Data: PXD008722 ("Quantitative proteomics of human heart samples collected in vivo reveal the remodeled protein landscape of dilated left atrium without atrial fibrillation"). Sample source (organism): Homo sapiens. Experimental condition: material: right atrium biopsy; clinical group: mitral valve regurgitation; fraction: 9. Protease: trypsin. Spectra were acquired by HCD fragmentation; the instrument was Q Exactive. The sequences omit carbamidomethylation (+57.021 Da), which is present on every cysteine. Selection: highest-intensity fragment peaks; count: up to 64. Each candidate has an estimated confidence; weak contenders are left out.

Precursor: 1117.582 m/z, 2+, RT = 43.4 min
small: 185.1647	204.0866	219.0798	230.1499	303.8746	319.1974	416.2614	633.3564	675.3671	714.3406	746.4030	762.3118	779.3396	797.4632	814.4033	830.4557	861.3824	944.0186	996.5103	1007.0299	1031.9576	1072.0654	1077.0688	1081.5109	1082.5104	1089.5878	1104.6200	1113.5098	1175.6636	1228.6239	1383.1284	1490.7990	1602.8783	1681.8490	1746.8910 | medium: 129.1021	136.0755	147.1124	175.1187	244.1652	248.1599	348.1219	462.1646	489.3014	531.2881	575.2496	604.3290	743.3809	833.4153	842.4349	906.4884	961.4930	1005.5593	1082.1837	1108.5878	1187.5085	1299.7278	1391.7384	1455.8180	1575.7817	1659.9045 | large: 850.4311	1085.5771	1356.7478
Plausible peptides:
- M(ox)AENLGFVGPLKSQAADQITK (confidence 0.99)
Modifications: oxidation on M1
Chemical formula: C97H160N26O32S
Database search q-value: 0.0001
Species: Homo sapiens
Residues the ladder does not order: M1-A2, P10-L11, S13-Q14, Q18-I19
Annotated peaks: 147.1124 (y1), 248.1599 (y2), 489.3014 (y4), 604.3290 (y5), 675.3671 (y6), 746.4030 (y7), 961.4930 (y9), 1089.5878 (y10), 1299.7278 (y12), 1356.7478 (y13), 1455.8180 (y14), 1602.8783 (y15), 1659.9045 (y16), 830.4557 (y16++), 944.0186 (y18++), 219.0798 (b2), 348.1219 (b3), 462.1646 (b4), 575.2496 (b5), 779.3396 (b7), 129.1021 (y1-H2O), 230.1499 (y2-H2O), 762.3118 (b7-NH3), 814.4033 (b8-CH4SO), 861.3824 (b8-NH3), 1681.8490 (b17-CH4SO), 1085.5771 (p-CH4SO++)